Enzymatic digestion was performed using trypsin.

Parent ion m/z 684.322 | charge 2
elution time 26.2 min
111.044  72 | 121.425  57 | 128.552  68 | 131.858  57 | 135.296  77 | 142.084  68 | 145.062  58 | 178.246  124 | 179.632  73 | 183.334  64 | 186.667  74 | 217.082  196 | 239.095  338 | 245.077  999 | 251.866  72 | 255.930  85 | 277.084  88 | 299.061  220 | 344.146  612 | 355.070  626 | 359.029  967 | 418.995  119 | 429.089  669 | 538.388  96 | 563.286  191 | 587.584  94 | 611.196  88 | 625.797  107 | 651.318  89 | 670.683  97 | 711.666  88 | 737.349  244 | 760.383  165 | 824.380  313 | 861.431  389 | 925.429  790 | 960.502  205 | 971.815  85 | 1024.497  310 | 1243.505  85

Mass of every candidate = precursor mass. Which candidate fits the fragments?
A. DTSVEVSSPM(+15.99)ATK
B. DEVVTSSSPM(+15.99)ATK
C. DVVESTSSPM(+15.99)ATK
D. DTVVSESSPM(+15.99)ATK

B: DEVVTSSSPM(+15.99)ATK. Compare the matched b and y ions: 3 for A, 7 for B, 3 for C and 3 for D.

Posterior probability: 99%
Fragment ions: {"217.082": "a2", "245.077": "b2", "344.146": "b3", "563.286": "y5", "737.349": "y7", "760.383": "y8-CH4SO", "824.380": "y8", "861.431": "y9-CH4SO", "925.429": "y9", "960.502": "y10-CH4SO", "1024.497": "y10"}